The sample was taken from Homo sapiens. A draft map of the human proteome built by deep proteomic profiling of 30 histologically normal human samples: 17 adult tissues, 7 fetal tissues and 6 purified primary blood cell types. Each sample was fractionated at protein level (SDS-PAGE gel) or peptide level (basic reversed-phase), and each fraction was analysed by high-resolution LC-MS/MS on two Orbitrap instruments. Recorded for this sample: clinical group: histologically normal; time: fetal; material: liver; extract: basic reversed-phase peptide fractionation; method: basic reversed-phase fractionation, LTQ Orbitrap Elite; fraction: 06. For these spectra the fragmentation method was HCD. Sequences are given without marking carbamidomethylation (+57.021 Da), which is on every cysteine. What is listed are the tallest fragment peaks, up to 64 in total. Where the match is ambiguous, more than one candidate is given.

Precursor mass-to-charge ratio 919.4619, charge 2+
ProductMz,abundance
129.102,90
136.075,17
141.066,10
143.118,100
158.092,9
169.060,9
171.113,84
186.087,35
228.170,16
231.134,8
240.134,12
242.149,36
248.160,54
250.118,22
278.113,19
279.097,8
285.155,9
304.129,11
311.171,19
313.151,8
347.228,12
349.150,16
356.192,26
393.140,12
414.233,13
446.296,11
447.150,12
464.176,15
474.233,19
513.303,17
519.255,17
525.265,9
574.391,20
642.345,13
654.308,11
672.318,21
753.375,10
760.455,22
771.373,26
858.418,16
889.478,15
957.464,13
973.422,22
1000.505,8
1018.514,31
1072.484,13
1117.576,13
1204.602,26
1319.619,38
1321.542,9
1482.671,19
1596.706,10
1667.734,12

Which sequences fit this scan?
AVANYDSVEEGEKVVKT (confident)

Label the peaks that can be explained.
136.075,imm(Y)
143.118,a2
171.113,b2
231.134,y2-NH3
242.149,b3
248.160,y2
285.155,internal VAN
347.228,y3
349.150,internal ANY
356.192,b4
393.140,internal NYD
414.233,internal GEKV
446.296,y4
464.176,internal ANYD
519.255,b5
574.391,y5
760.455,y7

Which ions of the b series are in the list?
b2, b3, b4 and b5.

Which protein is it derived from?
Peroxisomal multifunctional enzyme type 2 (HSD17B4, P51659), residues 69 to 85.

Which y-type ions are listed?
y2, y3, y4, y5 and y7.